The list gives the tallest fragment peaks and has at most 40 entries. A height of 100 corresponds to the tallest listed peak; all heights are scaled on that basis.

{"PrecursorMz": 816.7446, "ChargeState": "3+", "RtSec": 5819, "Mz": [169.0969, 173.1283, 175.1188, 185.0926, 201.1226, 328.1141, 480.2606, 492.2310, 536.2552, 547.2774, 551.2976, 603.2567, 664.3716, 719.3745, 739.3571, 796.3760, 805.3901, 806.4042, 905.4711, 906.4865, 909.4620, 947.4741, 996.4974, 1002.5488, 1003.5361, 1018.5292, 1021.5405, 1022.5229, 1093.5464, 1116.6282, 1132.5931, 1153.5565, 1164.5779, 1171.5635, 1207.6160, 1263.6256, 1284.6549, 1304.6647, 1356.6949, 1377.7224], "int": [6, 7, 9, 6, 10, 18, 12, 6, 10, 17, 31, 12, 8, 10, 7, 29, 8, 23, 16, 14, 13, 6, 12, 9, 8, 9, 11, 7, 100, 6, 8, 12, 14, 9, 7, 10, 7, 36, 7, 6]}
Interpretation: APPWVPAM[+15.9949]GFTLAPSLGC[+71.0371]FVGSR (moderate)
Ions assigned: 169.0969 b2 | 173.1283 int SL-CO | 175.1188 y1 | 185.0926 int PS | 201.1226 int SL | 480.2606 int PPWV | 492.2310 int LGC[+71.0371]F | 547.2774 y10++ | 551.2976 b5 | 739.3571 y6 | 796.3760 y7 | 909.4620 y8 | 996.4974 y9 | 1093.5464 y10 | 1153.5565 b11-H2O | 1164.5779 y11 | 1171.5635 b11 | 1284.6549 b12

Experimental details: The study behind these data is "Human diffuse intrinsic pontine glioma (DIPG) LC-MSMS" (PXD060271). The sample was taken from Homo sapiens. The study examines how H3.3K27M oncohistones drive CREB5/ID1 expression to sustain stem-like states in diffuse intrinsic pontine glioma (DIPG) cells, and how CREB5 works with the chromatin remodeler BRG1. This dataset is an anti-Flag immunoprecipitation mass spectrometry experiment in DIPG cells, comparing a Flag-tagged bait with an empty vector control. Sample conditions: material: cells; extract: anti-Flag immunoprecipitation. Protease used: trypsin. Instrument: Q Exactive HF (fragmentation by HCD).